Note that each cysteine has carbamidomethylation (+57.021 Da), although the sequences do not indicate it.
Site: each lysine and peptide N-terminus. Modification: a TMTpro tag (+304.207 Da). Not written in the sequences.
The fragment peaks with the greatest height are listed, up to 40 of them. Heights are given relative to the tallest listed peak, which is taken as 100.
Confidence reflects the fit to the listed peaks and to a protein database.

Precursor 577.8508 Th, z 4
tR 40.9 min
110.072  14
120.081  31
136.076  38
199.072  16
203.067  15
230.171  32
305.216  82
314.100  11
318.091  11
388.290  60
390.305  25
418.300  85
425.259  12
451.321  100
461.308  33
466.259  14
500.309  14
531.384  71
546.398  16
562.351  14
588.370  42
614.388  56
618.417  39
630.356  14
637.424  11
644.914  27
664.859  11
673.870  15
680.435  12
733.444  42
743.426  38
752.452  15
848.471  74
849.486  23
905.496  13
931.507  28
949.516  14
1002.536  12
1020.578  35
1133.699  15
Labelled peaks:
y1 +K 451.321
y2 +Y 614.388
y3 +E 743.426
y4++ +K 588.370
y5++ +L 644.914
y6++ +A 680.435
b1 +I 418.300
b2 +L 531.384
b3 +S 618.417
b4 +D 733.444
b5 +D 848.471
b6 +T 949.516
b6-H2O 931.507
a1 390.305
int. SD 203.067
int. LK 546.398
int. KE 562.351
Y immonium 136.076
tag ion 305.216
Candidate: ILSDDTALKEYK
ID confidence: fairly high
Modifications: only the fixed ones
Theoretical neutral mass: 2307.3507 Da
Share of listed intensity explained: 67%
Order taken from the database: none

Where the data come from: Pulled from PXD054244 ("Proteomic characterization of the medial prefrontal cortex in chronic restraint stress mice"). The sample material stems from Mus musculus. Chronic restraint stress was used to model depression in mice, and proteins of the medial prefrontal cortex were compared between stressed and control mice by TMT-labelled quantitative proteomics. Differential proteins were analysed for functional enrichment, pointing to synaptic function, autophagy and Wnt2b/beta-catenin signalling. Recorded for this sample: material: medial prefrontal cortex. The digest was prepared with trypsin. The mass spectrometer was Orbitrap Fusion Lumos.